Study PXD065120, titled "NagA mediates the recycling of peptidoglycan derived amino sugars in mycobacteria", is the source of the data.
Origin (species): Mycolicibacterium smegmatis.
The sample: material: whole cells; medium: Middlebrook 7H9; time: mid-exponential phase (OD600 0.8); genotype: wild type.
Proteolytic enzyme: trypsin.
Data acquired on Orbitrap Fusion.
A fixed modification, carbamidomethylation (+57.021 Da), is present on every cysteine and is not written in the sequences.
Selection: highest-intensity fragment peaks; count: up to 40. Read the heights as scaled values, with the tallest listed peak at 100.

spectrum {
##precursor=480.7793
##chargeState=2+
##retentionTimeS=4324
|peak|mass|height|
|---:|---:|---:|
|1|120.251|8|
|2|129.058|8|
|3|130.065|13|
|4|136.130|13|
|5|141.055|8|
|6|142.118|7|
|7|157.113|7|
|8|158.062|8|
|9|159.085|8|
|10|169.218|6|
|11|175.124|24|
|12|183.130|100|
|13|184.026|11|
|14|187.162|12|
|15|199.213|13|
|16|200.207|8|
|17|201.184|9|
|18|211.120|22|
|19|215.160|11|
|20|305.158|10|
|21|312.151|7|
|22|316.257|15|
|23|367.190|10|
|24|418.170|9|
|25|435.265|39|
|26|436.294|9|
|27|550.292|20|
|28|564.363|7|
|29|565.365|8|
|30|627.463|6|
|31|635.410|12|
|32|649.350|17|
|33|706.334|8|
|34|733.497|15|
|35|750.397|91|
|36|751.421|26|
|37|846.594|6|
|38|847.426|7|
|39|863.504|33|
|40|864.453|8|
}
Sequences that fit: {"PITVDLFR": 0.99}
Modified residues: none
Bonds covered: 6 of 7
From protein: Uncharacterized protein (MSMEI_2439, I7G066)
Protein positions: 12-19
Taxon: Mycolicibacterium smegmatis
Order not fixed by the main ion series: L6-F7
Explained peaks: 750.397 (y6); 435.265 (y3); 863.504 (y7); 175.124 (y1); 550.292 (y4); 649.350 (y5); 305.158 (y2-NH3); 367.190 (y6-NH3^2)